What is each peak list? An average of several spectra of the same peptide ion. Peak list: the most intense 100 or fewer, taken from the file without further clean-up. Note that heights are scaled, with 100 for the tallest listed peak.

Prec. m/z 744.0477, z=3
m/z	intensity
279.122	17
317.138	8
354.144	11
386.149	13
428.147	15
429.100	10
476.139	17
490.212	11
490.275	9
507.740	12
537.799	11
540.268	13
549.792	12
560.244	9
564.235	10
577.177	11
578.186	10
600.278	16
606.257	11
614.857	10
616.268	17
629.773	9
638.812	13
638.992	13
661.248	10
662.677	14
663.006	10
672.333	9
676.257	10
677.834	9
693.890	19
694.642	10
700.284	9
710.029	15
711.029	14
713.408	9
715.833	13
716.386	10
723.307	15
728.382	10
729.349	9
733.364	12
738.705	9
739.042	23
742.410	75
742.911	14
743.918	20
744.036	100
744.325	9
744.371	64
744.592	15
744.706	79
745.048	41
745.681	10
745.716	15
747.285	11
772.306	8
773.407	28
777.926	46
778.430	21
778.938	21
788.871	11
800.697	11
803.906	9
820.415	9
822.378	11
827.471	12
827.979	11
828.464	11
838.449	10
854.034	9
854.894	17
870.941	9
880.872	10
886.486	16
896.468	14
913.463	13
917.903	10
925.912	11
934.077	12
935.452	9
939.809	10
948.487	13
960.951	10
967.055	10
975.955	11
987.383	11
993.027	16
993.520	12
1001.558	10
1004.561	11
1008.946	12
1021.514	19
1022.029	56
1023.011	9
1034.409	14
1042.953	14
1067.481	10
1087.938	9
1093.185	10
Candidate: GMGDDTVAPHHLLLGLIAEDR 0.99
Mods: none
Explained intensity: 44%
Cleavages seen: 12 of 20
Stretches of unproven order: G1-M2, H10-L12, A18-R21
Explained peaks: 476.139 b5, 490.212 y4, 577.177 b6, 616.268 b12^2+, 676.257 b7, 693.890 y12^2+, 716.386 y6, 729.349 b14^2+, 742.410 y13^2+, 742.911 y13^2+ isotope, 744.036 precursor^3+, 744.371 precursor^3+ isotope, 744.706 precursor^3+ 2nd isotope, 745.048 precursor^3+ 3rd isotope, 747.285 b8, 773.407 y7, 777.926 y14^2+, 778.430 y14^2+ isotope, 778.938 y14^2+ 2nd isotope, 827.471 y15^2+, 827.979 y15^2+ isotope, 870.941 b17^2+, 886.486 y8, 993.027 y18^2+, 993.520 y18^2+ isotope, 1021.514 y19^2+

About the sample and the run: The sample under study is from Zea mays. The fragmentation method was CID.